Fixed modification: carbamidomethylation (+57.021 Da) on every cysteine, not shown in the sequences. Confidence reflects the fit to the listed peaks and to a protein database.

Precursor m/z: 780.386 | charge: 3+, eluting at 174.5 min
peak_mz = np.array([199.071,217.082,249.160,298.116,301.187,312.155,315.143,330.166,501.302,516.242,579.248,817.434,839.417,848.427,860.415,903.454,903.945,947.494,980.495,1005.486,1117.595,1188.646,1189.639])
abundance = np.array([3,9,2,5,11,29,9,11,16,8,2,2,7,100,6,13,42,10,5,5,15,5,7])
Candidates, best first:
1. DTLWQPGTDHAGIATQMLVER [90%]
Chemical formula: C101H159N29O33S
Monoisotopic mass: 2338.1376 Da
Backbone bonds with an ion: 7 of 20
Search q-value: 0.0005
Measured neutral mass: 2338.136 Da
Residues whose order the peaks leave open: D1-T2, P6-H10, G12-I13, A14-R21
Matched peaks: 947.494 -> y8, 1117.595 -> y10, 1188.646 -> y11, 848.427 -> y16++, 1005.486 -> y18++, 217.082 -> b2, 330.166 -> b3, 516.242 -> b4, 839.417 -> y16-H2O++, 903.454 -> y17-H2O++, 903.945 -> y17-NH3++, 199.071 -> b2-H2O, 312.155 -> b3-H2O, 315.143 -> int. WQ, 579.248 -> int. PGTDHA, 1189.639 -> y11 13C

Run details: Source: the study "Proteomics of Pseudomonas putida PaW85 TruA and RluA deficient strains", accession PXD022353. Sample from Pseudomonas putida KT2440. Sample details: strain: PaW85 (KT2440 isogenic); material: whole cells; genotype: rluA deletion; medium: M9 glucose + casamino acids; time: mid-log phase. Protease for the digest: trypsin. The data come from LTQ Orbitrap XL.